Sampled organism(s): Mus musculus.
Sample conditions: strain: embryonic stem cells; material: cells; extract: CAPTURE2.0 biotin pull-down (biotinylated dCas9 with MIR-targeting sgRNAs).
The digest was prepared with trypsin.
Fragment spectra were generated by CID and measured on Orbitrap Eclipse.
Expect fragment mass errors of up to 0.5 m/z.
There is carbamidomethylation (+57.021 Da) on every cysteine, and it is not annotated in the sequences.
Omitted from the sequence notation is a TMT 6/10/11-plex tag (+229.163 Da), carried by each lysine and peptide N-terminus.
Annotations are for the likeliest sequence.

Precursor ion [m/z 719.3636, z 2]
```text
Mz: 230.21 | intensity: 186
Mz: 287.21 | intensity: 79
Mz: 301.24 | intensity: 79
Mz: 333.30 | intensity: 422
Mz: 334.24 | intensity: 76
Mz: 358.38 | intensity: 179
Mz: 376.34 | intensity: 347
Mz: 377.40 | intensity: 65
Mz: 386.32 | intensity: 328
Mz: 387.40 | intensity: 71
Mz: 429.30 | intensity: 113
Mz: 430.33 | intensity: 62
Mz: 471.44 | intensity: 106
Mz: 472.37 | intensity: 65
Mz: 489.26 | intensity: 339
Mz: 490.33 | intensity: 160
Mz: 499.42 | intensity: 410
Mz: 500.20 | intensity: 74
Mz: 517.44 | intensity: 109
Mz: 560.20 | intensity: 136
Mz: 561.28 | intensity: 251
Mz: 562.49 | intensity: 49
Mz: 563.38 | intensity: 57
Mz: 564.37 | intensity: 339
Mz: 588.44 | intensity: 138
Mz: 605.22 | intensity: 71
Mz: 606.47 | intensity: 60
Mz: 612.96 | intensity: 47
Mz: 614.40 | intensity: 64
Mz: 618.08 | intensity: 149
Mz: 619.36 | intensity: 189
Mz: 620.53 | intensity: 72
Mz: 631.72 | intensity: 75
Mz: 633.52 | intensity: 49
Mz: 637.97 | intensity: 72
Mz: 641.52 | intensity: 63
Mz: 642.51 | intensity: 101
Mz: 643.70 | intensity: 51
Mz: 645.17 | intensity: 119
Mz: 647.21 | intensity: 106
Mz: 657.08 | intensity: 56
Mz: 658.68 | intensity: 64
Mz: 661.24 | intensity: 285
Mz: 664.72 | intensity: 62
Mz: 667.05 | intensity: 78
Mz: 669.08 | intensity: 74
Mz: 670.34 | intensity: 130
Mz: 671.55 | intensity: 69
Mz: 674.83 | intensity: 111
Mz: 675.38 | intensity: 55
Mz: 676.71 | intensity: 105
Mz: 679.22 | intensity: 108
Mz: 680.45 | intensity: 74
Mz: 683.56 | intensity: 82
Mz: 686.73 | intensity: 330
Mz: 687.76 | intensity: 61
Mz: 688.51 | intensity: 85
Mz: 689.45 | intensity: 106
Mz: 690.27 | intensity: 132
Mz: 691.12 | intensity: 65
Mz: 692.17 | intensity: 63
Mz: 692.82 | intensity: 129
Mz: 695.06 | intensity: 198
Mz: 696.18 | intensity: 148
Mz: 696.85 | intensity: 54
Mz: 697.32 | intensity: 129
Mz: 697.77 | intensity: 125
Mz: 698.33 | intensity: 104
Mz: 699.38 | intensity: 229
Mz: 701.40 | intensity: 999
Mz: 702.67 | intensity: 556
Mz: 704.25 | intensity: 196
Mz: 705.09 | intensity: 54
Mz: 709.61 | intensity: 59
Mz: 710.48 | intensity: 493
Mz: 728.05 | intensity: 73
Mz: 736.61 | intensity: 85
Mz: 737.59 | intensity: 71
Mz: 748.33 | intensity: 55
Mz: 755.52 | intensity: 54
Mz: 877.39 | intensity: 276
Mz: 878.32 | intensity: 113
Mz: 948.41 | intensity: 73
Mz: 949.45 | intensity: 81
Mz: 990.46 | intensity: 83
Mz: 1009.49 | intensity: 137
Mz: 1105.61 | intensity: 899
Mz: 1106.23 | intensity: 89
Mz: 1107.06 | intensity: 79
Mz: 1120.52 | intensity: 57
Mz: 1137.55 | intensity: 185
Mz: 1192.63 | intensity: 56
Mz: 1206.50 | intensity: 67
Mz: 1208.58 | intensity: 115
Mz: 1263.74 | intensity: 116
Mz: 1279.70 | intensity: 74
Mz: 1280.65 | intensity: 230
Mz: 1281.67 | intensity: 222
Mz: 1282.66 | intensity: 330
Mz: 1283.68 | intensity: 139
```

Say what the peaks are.
y3 +SAR at 333.30; y5 +ID at 561.28; y6 +E at 690.27; y9 +MST at 1009.49; y10 +Q at 1137.55; b1 +A at 301.24; b2 +Q at 429.30; b5 +MST at 748.33; b6 +E at 877.39; b7 +I at 990.46; b8 +D at 1105.61; b9 +S at 1192.63; b10 +A at 1263.74; y10-NH3 at 1120.52; a4 at 619.36; b3 or y10-H2O^2 at 560.20; precursor-H2O^2 at 710.48; y6 iso1 at 691.12; b6 iso1 at 878.32

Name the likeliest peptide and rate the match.
1. AQMSTEIDSAR (confident, 99%)

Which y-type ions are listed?
y3, y5, y6, y9 and y10.

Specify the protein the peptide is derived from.
Telomere-associated protein RIF1 (Rif1, Q6PR54), residues 1980 to 1990.

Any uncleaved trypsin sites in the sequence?
The peptide contains none.